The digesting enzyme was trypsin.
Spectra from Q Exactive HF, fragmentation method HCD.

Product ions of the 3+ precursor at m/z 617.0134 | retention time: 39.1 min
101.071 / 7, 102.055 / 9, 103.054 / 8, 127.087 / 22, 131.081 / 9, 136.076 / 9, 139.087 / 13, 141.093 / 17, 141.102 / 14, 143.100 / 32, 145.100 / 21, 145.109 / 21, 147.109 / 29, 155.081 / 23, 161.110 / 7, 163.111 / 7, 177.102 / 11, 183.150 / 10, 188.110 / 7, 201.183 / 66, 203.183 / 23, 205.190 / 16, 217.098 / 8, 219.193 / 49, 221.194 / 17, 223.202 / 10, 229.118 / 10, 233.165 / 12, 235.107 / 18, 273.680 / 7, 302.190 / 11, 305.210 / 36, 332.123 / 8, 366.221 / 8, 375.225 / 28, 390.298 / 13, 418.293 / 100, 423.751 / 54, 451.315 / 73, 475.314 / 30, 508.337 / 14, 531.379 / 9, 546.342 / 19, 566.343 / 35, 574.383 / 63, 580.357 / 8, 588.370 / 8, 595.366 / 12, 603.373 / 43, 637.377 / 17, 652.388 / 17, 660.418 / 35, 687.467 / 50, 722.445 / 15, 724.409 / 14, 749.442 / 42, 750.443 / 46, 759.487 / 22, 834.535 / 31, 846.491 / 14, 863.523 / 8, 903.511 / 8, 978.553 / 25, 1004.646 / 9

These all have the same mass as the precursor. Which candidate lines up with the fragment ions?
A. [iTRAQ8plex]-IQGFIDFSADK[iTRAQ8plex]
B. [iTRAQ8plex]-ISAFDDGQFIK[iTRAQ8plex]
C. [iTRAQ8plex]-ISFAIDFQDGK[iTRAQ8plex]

A

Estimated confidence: secure, 99%
Ion assignments:
ion	m/z
Q immonium	101.071
whole tag	305.210
a1	390.298
b1	418.293
y1	451.315
y2	566.343
b3	603.373
y3	637.377
a4	722.445
y4	724.409
b4	750.443
b5-17	846.491
b5	863.523
b6	978.553
Probable co-eluting peptide: [iTRAQ8plex]-IGVIFLGPPGSGK[iTRAQ8plex], 3+, precursor 617.38. Ions: b2 475.314, y2 508.337, b3 574.383, y3 595.366, y4 652.388, b4 687.467, y5 749.442, b5 834.535, y7 903.511